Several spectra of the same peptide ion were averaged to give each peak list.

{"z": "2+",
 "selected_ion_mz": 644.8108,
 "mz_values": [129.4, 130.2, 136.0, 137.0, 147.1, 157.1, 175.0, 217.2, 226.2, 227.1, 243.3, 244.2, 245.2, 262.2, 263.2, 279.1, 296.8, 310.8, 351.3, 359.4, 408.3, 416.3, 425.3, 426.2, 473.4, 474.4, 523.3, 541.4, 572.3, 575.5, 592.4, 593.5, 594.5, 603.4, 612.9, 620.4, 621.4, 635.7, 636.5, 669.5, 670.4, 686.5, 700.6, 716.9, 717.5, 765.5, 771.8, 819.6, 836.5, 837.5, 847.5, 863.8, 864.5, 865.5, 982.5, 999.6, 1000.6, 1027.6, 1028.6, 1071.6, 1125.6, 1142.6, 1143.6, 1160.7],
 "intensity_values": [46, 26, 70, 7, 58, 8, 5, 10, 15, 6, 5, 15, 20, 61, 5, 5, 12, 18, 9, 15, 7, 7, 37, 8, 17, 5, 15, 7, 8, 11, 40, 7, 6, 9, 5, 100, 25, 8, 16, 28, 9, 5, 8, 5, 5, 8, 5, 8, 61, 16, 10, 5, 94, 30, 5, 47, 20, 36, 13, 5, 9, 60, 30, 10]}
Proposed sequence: RMQGFPFYDK - confident
Mods: none
Elemental formula: C60H85N15O15S
Annotation: 147.1 y1 +K, 262.2 y2 +D, 425.3 y3 +Y, 572.3 y4 +F, 669.5 y5 +P, 416.3 b3 +RMQ, 473.4 b4 +G, 620.4 b5 +F, 310.8 b5^2, 717.5 b6 +P, 359.4 b6^2, 864.5 b7 +F, 1027.6 b8 +Y, 1142.6 b9 +D, 244.2 y2-H2O, 245.2 y2-NH3, 408.3 y3-NH3, 603.4 b5-NH3, 700.6 b6-NH3, 847.5 b7-NH3, 1125.6 b9-NH3, 635.7 precursor-H2O^2, 426.2 y3+i, 474.4 b4+i, 621.4 b5+i, 670.4 y5+i, 865.5 b7+i, 1028.6 b8+i, 1143.6 b9+i

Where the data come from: The biological source of the sample is Zea mays. Method used for fragmentation: HCD. The fragment scans are low resolution (about ±0.5 m/z).